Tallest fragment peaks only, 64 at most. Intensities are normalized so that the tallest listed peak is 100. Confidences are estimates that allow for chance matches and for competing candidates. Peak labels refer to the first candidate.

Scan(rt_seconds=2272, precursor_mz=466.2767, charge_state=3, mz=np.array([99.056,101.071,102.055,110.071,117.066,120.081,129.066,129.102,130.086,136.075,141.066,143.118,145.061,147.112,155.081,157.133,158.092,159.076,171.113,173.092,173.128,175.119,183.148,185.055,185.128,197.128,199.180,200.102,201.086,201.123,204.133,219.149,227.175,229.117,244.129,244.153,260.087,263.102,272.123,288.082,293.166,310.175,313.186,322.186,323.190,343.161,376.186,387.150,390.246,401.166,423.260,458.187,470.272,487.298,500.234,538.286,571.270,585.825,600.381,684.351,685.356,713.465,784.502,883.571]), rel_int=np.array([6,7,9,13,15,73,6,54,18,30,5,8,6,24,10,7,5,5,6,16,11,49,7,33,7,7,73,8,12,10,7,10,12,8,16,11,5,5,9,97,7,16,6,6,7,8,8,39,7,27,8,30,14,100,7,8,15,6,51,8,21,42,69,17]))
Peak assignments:
* 175.119 = y1
* 390.246 = y3
* 487.298 = y4
* 244.153 = y4^2
* 600.381 = y5
* 713.465 = y6
* 784.502 = y7
* 883.571 = y8
* 585.825 = y10^2
* 227.175 = b2
* 684.351 = b6
* 158.092 = y1-NH3
* 470.272 = y4-NH3
* 199.180 = a2
* 313.186 = internal PSK
* 343.161 = internal D(cam)VA
* 387.150 = internal DD(cam)V
* 401.166 = internal IDD(cam)
* 458.187 = internal DD(cam)VA
* 500.234 = internal IDD(cam)V
Shortlist: {"IIDD(cam)VAILPSKR": "very weak", "IID(cam)DVAILPSKR": "very weak", "(cam)-IIDDVAILPSKR": "very weak"}
The site of the modification is ambiguous.
Measured neutral mass: 1395.808 Da

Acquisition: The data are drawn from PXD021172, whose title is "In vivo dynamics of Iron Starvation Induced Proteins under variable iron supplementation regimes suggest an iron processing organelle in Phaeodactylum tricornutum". The specimen is from Phaeodactylum tricornutum. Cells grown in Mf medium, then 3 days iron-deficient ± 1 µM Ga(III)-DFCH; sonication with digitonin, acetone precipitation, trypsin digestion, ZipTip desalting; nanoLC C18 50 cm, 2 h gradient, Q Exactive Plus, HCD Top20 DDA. Sample details: material: cells. The proteins were cleaved with trypsin. The instrument used was Q Exactive Plus.